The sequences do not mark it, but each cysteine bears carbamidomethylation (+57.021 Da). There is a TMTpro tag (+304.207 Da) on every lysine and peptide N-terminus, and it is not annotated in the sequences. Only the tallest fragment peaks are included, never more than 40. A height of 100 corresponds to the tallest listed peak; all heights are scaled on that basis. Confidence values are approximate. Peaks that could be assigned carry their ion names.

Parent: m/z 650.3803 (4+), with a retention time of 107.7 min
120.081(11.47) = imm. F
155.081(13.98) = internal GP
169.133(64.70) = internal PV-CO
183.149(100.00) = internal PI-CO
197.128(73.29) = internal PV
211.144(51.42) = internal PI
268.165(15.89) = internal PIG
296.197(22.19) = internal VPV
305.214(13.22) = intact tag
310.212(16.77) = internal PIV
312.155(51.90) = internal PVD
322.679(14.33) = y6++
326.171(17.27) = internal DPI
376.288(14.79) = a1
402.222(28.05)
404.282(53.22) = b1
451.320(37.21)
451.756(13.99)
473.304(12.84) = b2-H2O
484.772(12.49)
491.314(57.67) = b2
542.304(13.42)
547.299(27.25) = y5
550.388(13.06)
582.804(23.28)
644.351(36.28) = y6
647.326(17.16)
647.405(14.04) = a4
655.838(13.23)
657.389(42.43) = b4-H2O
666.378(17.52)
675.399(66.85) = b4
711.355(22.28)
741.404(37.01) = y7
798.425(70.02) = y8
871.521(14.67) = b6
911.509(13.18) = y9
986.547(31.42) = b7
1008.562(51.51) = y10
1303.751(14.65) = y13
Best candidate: VSPSPVDPIVPVVPIGPPPAGFR - 99%
Mods: only the fixed ones | Formula: C117[13C]7H197N27[15N]2O31 | Monoisotopic mass: 2597.4906 Da | Mass error: +0.6 ppm | Protein: Pyruvate carboxylase, mitochondrial (Pc, P52873) | Position in protein: 520-542 | Protein's organism: Rattus norvegicus | Order not fixed by the main ion series: P3-S4, P5-V6, P8-V10, P11-V13, P19-R23

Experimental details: Source organism: Rattus norvegicus. Sample details: strain: Wistar (RjHan:WI), male; material: liver; fraction: 1. Peptides were generated by digestion with trypsin. Instrument: Q Exactive HF; fragmentation: HCD.